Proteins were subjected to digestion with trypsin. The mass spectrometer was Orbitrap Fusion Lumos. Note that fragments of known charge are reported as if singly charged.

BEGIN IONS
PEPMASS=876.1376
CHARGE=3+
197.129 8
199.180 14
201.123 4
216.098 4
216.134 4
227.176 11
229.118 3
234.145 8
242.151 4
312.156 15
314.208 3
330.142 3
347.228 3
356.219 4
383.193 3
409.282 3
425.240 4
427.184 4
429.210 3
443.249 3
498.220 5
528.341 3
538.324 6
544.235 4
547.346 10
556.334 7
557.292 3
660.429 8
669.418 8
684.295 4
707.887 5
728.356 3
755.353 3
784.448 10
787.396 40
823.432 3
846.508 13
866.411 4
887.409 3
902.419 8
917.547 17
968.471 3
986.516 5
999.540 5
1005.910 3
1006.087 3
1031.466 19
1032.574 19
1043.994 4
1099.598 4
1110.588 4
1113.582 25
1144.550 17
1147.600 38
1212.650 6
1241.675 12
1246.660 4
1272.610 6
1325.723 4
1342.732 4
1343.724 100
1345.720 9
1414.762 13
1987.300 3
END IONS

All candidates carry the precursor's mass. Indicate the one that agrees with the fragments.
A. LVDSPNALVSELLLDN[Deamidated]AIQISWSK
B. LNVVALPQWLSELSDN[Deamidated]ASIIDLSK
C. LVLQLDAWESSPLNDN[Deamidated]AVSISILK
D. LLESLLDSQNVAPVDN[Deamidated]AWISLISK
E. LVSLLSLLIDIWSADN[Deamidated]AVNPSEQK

D (LLESLLDSQNVAPVDN[Deamidated]AWISLISK).

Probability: 99%
Interpreted peaks: internal PV 197.129; a2 199.180; internal SL 201.123; internal SQ 216.098; y2-H2O 216.134; b2 227.176; internal LD 229.118; y2 234.145; internal PVD 312.156; internal SLL 314.208; internal SQN 330.142; y3 347.228; b3 356.219; internal APVD 383.193; b4-H2O 425.240; internal PVDN[Deamidated] 427.184; internal SQNV 429.210; b4 443.249; internal PVDN[Deamidated]A 498.220; a5 528.341; b5-H2O 538.324; y5 547.346; b5 556.334; y6 660.429; b6 669.418; internal PVDN[Deamidated]AW 684.295; y13 2+ 707.887; b7 784.448; y7 846.508; y8 917.547; b9 999.540; y9 1032.574; b10 1113.582; y10 1147.600; b11 1212.650; y11 1246.660; y12-H2O 1325.723; y12 1343.724; y13 1414.762